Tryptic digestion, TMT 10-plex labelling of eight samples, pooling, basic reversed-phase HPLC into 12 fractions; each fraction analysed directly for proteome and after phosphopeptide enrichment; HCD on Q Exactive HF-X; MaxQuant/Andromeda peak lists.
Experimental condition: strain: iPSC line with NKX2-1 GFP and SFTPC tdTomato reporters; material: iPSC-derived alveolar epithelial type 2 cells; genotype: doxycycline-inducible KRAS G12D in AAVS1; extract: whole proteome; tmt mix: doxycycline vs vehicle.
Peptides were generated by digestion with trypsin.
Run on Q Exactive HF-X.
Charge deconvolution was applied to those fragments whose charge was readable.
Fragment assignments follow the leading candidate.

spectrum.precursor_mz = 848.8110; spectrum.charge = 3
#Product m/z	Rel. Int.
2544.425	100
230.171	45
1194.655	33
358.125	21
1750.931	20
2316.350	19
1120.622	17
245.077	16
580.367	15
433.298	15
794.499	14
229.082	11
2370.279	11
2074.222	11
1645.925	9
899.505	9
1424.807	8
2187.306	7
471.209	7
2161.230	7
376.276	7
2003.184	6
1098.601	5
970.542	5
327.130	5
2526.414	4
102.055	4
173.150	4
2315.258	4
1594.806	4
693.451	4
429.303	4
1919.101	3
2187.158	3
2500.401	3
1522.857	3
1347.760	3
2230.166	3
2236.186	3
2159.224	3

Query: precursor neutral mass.
It comes to 2543.411 Da, via (m/z − 1.00728) × 3.

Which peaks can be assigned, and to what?
y1 +K[TMT6plex] = 376.276 | y2 +G = 433.298 | y3 +F = 580.367 | y4 +I = 693.451 | y5 +T = 794.499 | y9 = 1120.622 | y11 +AR = 1347.760 | y14 +AQV = 1645.925 | y15 +K[TMT6plex] = 2003.184 | y16 +A = 2074.222 | y17 +I = 2187.306 | y18 +E = 2316.350 | b2 +[Acetyl]-AD = 229.082 | b3 +E = 358.125 | b4 +I = 471.209 | b6 +AK[TMT6plex] = 899.505 | b7 +A = 970.542 | b8 +Q = 1098.601 | b11 +VAR = 1424.807 | b15 = 1750.931 | parent = 2544.425 | DE internal = 245.077 | PGGD internal = 327.130 | AK[TMT6plex] internal = 429.303 | imm. E = 102.055 | tag ion = 230.171

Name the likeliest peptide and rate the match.
[Acetyl]-ADEIAK[TMT6plex]AQVARPGGDTIFGK[TMT6plex] (firm)

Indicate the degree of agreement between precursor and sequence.
The m/z should be 848.8111 in theory, so the error is -0.1 ppm.

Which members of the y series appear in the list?
y1, y2, y3, y4, y5, y9, y11, y14, y15, y16, y17 and y18.